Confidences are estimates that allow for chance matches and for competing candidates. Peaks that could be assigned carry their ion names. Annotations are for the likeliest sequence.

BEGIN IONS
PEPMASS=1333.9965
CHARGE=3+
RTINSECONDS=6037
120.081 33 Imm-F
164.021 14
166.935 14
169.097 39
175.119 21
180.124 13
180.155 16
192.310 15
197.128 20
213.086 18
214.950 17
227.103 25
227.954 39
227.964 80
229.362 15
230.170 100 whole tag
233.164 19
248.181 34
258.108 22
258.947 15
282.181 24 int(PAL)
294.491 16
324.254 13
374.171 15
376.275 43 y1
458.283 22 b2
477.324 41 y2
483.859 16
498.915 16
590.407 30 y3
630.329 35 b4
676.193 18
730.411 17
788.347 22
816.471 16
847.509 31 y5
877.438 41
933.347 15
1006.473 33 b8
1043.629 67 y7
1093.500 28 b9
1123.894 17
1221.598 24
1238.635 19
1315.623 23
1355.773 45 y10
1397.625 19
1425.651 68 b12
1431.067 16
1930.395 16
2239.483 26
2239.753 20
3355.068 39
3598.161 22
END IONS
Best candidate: [TMT6plex]-LDGDGFGDSFGQPALFEDDLFGDPSQPVEQITK[TMT6plex]
Estimated probability: 90%
PTMs: a TMT 6/10/11-plex tag on the N-terminus and a TMT 6/10/11-plex tag on K33
Molecular formula: C174[13C]8H269N39[15N]2O60
Calculated monoisotopic mass: 3998.9468 Da
Mass error: +5.2 ppm
Matched intensity: 40%
Cleavages seen: 11 of 32
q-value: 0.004
Measured neutral mass: 3998.968 Da
Order taken from the database: L1-D2, G3-D4, G5-D8, F10-Q12, P13-D23, P24-Q26, P27-V28, E29-Q30

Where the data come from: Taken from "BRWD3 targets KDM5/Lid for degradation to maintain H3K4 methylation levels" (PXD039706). The sample derives from Drosophila melanogaster. Recorded for this sample: material: embryos; time: 18-24 h after egg laying; extract: anti-HA immunoprecipitation; mixed conditions: BRWD3-HA IP and Oregon-R control IP, 3 replicates each. Proteins were cut into peptides with trypsin. How were the spectra acquired? On Orbitrap Fusion, using HCD.